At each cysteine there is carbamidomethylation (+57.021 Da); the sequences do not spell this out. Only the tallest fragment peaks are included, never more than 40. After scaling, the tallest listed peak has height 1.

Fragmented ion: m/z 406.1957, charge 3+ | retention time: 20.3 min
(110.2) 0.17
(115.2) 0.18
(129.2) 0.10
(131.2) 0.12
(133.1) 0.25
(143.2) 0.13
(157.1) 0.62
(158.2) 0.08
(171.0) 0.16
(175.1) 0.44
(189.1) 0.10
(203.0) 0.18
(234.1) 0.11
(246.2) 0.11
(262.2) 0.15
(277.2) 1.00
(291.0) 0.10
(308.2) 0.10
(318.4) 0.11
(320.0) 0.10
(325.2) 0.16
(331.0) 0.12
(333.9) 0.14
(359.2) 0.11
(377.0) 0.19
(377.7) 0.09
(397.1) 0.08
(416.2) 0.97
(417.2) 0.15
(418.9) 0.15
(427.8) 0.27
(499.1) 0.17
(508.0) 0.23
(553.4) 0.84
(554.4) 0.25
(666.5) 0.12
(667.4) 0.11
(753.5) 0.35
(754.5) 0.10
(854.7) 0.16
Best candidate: SDCTSIHGIAR
Assignment confidence: secure, 99%
Precursor mass error: -1.1 ppm
Intensity explained: 70%
Bond coverage: 8 of 10
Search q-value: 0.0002
Measured neutral mass: 1215.565 Da
Explained peaks: y2 246.2, y3 359.2, y4 416.2, y5 553.4, y5^2+ 277.2, y6 666.5, y6^2+ 333.9, y7 753.5, y8 854.7, y8^2+ 427.8, y9^2+ 508.0, b2 203.0, y1-H2O 157.1, y1 or a2 175.1, y7^2+ or y10^3+ 377.7, H immonium 110.2, y4 iso1 417.2, y5 iso1 554.4, y7 iso1 754.5

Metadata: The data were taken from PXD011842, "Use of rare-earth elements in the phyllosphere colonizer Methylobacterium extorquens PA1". This one is from Methylorubrum extorquens PA1. Sample conditions: strain: PA1; material: bacterial cells. Protease for the digest: trypsin. Mass spectrometer Orbitrap Fusion, fragmentation HCD. Fragment m/z values are accurate only to about 0.5.